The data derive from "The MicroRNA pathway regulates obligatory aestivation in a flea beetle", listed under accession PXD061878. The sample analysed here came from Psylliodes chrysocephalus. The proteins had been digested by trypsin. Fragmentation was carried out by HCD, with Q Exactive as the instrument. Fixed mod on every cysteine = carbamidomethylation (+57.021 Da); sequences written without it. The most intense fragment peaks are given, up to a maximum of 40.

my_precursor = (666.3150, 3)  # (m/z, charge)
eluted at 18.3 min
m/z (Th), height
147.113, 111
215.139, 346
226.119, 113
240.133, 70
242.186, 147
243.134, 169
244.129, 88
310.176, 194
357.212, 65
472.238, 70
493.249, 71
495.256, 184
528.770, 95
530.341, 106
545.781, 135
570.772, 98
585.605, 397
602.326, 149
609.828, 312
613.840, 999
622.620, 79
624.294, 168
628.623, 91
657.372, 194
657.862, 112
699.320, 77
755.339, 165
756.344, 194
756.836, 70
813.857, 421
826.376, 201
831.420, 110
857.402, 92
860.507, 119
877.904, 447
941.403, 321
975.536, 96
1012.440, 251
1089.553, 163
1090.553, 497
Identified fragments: 147.11 (y1), 310.18 (y2), 495.26 (y4), 624.29 (y5), 755.34 (y6), 826.38 (y7), 941.40 (y8), 1012.44 (y9), 570.77 (y10++), 699.32 (y13++), 756.34 (y14++), 813.86 (y15++), 877.90 (y16++), 585.61 (y16+++), 628.62 (y17+++), 243.13 (b2), 857.40 (b8), 493.25 (b9++), 528.77 (b10++), 215.14 (a2), 244.13 (internal-KD)
Best hit: LEKDNAADKADAMEGQYK (confidence 99%)
PTMs: none | Monoisotopic mass: 1995.9208 Da | Precursor mass error: +1.2 ppm | Explained intensity: 54% | Precursor neutral mass: 1995.923 Da | Order not fixed by the main ion series: A6-D8, G15-Q16
Probably mixed in: LKDDTLDNLRK, charge 2, m/z 665.87; its peaks: 242.19 (b2), 357.21 (b3), 472.24 (b4), 530.34 (y4), 1089.55 (y9)